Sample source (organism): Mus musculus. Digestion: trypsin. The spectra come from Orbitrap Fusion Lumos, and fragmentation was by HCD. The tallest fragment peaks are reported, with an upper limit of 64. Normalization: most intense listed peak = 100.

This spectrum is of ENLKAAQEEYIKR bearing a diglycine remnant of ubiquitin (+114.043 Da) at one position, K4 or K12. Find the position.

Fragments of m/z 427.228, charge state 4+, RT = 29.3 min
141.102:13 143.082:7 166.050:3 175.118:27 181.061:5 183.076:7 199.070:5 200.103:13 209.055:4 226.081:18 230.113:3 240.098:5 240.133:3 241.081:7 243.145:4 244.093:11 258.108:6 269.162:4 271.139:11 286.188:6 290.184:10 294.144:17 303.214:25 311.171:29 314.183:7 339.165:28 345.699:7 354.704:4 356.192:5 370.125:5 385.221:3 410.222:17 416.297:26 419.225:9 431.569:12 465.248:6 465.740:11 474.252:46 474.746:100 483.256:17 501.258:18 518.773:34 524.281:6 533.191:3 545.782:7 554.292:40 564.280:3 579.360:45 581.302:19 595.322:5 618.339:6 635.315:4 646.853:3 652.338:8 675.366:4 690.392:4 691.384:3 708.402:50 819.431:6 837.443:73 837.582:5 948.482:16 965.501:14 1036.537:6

The peptide is ENLK(+114.04)AAQEEYIKR; the site is K4. The modification must be on K4, not on K12, to fit y(4)+ at 579.360, y(5)+ at 708.402 and y(6)+ at 837.443.

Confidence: 0.99
Identified fragments: 143.082 -> internal AA | 175.118 -> y(1)+ | 200.103 -> internal AQ | 226.081 -> b(2)-H2O+ | 230.113 -> internal QE-CO | 240.098 -> internal QE-H2O | 244.093 -> b(2)+ | 258.108 -> internal QE | 271.139 -> internal AAQ | 286.188 -> y(2)-NH3+ | 290.184 -> y(4)++ | 303.214 -> y(2)+ | 314.183 -> internal K(+114.04)A | 339.165 -> b(3)-H2O+ | 345.699 -> y(5)-H2O++ | 354.704 -> y(5)++ | 385.221 -> internal K(+114.04)AA | 410.222 -> y(6)-H2O++ | 416.297 -> y(3)+ | 419.225 -> y(6)++ | 474.252 -> y(7)-H2O++ | 474.746 -> y(7)-NH3++ | 483.256 -> y(7)++ | 518.773 -> y(8)++ | 545.782 -> y(9)-NH3++ | 554.292 -> y(9)++ | 579.360 -> y(4)+ | 581.302 -> b(4)-H2O+ | 652.338 -> b(5)-H2O+ | 675.366 -> y(10)++ | 690.392 -> y(5)-H2O+ | 708.402 -> y(5)+ | 819.431 -> y(6)-H2O+ | 837.443 -> y(6)+ | 948.482 -> y(7)-NH3+ | 965.501 -> y(7)+ | 1036.537 -> y(8)+